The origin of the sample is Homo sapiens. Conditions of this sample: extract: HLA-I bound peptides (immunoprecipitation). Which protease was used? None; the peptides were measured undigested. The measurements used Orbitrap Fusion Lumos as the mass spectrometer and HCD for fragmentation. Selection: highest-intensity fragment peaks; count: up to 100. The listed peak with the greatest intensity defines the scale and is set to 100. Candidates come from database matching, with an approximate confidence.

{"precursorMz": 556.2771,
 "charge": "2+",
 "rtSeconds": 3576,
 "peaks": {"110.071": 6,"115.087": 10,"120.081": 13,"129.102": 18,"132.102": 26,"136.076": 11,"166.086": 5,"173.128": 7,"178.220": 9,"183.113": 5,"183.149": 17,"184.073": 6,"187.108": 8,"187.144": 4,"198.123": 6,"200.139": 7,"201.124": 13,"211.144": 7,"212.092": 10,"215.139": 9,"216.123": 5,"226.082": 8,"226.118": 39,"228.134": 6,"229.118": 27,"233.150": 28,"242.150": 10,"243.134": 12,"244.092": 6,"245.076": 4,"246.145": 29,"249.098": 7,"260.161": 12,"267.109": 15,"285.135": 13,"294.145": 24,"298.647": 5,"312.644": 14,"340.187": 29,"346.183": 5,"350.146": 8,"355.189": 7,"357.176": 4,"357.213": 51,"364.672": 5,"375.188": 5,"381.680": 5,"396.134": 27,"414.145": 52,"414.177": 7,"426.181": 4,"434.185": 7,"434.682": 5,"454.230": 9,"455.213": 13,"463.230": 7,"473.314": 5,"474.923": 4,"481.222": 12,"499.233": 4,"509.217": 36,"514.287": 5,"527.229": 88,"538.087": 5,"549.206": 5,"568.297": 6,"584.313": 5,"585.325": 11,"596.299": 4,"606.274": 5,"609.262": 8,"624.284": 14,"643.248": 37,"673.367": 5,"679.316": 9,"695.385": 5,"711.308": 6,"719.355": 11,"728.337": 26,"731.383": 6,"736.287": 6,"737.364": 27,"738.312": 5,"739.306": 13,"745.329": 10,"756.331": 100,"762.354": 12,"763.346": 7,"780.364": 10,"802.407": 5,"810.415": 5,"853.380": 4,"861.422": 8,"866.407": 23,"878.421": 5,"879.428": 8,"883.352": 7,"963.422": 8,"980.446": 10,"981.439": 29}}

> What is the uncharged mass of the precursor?
Subtract 1.00728 from the m/z and multiply the result by 2: 1110.540 Da.

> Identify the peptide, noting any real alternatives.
{"EHM[+15.9949]IPIENL": "very high"}

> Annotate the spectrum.
132.10 is y1, 246.15 is y2, 375.19 is y3, 585.33 is y5, 267.11 is b2, 414.15 is b3, 527.23 is b4, 624.28 is b5, 312.64 is b5²⁺, 737.36 is b6, 866.41 is b7, 980.45 is b8, 228.13 is y2-H2O, 229.12 is y2-NH3, 357.18 is y3-H2O, 568.30 is y5-NH3, 249.10 is b2-H2O, 350.15 is b3-CH4SO, 396.13 is b3-H2O, 463.23 is b4-CH4SO, 509.22 is b4-H2O, 606.27 is b5-H2O, 673.37 is b6-CH4SO, 719.36 is b6-H2O, 802.41 is b7-CH4SO, 963.42 is b8-NH3, 499.23 is a4, 340.19 is internal PIE, 454.23 is internal PIEN, 110.07 is imm. H

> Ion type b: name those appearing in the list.
b2, b3, b4, b5, b6, b7 and b8.

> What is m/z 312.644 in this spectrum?
m/z 312.644: b5²⁺, the first 5 residues (EHMIP), charge 2+.